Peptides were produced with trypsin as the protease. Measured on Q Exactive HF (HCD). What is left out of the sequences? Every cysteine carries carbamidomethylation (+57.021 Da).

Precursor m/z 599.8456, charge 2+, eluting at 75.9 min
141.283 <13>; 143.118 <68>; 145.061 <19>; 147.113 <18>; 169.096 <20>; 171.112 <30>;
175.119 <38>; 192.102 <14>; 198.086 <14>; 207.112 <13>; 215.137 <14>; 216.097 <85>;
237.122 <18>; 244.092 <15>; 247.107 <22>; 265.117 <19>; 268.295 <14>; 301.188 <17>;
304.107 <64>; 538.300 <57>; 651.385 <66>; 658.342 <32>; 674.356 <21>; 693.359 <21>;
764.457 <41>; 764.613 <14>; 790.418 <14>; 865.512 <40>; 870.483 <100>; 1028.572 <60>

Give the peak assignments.
mz,ion
175.119,y1 +R
538.300,y4 +SLY
651.385,y5 +I
764.457,y6 +L
865.512,y7 +T
1028.572,y8 +Y
171.112,b2 +AV
143.118,a2
215.137,TL internal
237.122,YT-CO internal
247.107,YT-H2O internal
265.117,YT internal

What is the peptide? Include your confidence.
AVYTLISLYR
P(correct): 0.99

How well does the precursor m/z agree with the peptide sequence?
Computed m/z 599.8452, giving +0.7 ppm error.

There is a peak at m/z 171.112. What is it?
The signal at m/z 171.112 corresponds to b2, namely the first 2 residues (AV), charge 1+.